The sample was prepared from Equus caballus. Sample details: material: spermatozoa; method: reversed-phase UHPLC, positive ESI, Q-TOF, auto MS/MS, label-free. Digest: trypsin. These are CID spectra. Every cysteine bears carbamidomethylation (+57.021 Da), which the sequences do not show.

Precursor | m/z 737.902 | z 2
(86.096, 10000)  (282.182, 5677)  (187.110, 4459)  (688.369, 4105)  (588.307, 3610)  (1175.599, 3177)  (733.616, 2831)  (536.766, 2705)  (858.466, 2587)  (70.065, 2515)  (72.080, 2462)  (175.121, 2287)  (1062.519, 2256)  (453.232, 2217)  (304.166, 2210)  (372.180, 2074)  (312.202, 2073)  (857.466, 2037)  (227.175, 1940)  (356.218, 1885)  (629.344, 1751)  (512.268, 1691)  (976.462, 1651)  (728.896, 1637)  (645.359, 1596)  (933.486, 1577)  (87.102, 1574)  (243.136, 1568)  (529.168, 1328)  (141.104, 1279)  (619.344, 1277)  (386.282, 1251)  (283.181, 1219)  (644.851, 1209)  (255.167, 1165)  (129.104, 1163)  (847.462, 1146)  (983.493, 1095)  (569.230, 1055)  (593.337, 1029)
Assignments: 72.080 imm V, 86.096 imm L/I, 175.121 y1, 187.110 b2, 227.175 int. IL, 243.136 int. LE, 282.182 b3-H2O, 304.166 y2, 356.218 int. ILE, 588.307 y9++, 629.344 b6, 644.851 y10++, 688.369 y11++, 728.896 precursor-H2O++, 857.466 b8, 933.486 y7, 1062.519 y8, 1175.599 y9
ID: VSILESLDKWER
Confidence in the match: 99%
Theoretical neutral mass: 1473.7827 Da; Intensity explained: 60%; Backbone bonds with an ion: 9 of 11; Residues whose order the peaks leave open: L7-D8, K9-W10